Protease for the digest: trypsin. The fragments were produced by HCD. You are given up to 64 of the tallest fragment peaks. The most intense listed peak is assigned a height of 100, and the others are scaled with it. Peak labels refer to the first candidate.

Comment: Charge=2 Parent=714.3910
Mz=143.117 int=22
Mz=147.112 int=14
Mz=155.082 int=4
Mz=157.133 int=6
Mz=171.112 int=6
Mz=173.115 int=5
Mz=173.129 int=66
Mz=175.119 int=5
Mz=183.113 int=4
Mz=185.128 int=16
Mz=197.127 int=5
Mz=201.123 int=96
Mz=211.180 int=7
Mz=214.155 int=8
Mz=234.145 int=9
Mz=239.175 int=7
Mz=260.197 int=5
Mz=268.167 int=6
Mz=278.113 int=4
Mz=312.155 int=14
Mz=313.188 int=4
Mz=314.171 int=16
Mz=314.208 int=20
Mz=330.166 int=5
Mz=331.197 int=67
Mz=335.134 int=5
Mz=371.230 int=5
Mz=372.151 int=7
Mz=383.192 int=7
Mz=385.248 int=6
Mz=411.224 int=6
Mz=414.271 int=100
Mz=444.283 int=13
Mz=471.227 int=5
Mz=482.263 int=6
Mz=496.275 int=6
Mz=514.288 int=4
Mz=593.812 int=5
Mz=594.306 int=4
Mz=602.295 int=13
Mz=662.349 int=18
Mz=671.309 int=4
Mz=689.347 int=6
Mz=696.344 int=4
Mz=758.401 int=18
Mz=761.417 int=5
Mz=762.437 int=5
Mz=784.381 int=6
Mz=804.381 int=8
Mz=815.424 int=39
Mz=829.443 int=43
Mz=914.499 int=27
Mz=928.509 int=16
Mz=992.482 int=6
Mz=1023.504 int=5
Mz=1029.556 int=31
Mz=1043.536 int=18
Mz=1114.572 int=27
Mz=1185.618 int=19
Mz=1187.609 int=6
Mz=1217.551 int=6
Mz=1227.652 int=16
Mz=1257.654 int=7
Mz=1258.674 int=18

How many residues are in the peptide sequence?
14 residues.

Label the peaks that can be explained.
147.112 → y1
234.145 → y2
331.197 → y3
444.283 → y4
758.401 → y7
815.424 → y8
914.499 → y9
1043.536 → y10
1114.572 → y11
1227.652 → y12
201.123 → b2
314.208 → b3
385.248 → b4
514.288 → b5
313.188 → y3-H2O
314.171 → y3-NH3
183.113 → b2-H2O
496.275 → b5-H2O
173.129 → a2
157.133 → int LA-CO
185.128 → int LA
372.151 → int GAQD

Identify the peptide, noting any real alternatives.
* TVLAEVGAQDIPSK (99%)